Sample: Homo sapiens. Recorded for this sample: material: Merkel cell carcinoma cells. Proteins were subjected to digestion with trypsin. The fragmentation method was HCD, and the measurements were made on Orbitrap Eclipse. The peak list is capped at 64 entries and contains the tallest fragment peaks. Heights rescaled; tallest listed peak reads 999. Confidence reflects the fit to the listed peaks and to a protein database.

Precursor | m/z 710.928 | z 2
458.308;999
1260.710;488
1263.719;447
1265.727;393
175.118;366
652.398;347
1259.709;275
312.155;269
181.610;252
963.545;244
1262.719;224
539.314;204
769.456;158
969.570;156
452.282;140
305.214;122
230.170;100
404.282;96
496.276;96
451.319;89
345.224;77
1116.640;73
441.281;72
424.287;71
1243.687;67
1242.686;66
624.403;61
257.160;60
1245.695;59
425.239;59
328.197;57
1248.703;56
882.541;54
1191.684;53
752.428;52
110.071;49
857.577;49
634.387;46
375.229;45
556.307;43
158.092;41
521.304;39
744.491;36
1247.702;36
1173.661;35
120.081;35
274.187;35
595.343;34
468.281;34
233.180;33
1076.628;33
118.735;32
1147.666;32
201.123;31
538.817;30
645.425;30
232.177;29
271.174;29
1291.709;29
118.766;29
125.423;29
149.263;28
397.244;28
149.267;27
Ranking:
1) (tmtpro)-FSLPVDLAVR	high
Molecular formula: C60[13C]7H110N14[15N]2O17 | Theoretical neutral mass: 1419.8410 Da | Backbone bonds with an ion: 7 of 9 | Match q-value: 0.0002 | Protein match: RUN domain-containing protein 1 (RUNDC1, Q96C34) | Organism: Homo sapiens | Neutral mass: 1419.841 Da | Order taken from the database: P4-D6
Matched peaks:
458.308;999 "y4"
1260.710;488 "none"
1263.719;447 "none"
1265.727;393 "none"
175.118;366 "y1"
652.398;347 "b3"
1259.709;275 "none"
312.155;269 "internal-PVD"
181.610;252 "none"
963.545;244 "b6"
1262.719;224 "none"
539.314;204 "b2"
769.456;158 "y7"
969.570;156 "y9"
452.282;140 "b1"
305.214;122 "intact tag"
230.170;100 "none"
404.282;96 "none"
496.276;96 "internal-PVDLA"
451.319;89 "none"
345.224;77 "y3"
1116.640;73 "none"
441.281;72 "y4-NH3"
424.287;71 "a1"
1243.687;67 "none"
1242.686;66 "none"
624.403;61 "a3"
257.160;60 "y2-NH3"
1245.695;59 "none"
425.239;59 "internal-LPVD"
328.197;57 "y3-NH3"
1248.703;56 "none"
882.541;54 "y8"
1191.684;53 "none"
752.428;52 "y7-NH3"
110.071;49 "none"
857.577;49 "none"
634.387;46 "b3-H2O"
375.229;45 "none"
556.307;43 "y5-NH3"
158.092;41 "y1-NH3"
521.304;39 "b2-H2O"
744.491;36 "none"
1247.702;36 "none"
1173.661;35 "none"
120.081;35 "imm(F)"
274.187;35 "y2"
595.343;34 "internal-PVDLAV"
468.281;34 "none"
233.180;33 "none"
1076.628;33 "b7"
118.735;32 "none"
1147.666;32 "b8"
201.123;31 "internal-SL"
538.817;30 "none"
645.425;30 "none"
232.177;29 "none"
271.174;29 "none"
1291.709;29 "none"
118.766;29 "none"
125.423;29 "none"
149.263;28 "none"
397.244;28 "internal-SLPV"
149.267;27 "none"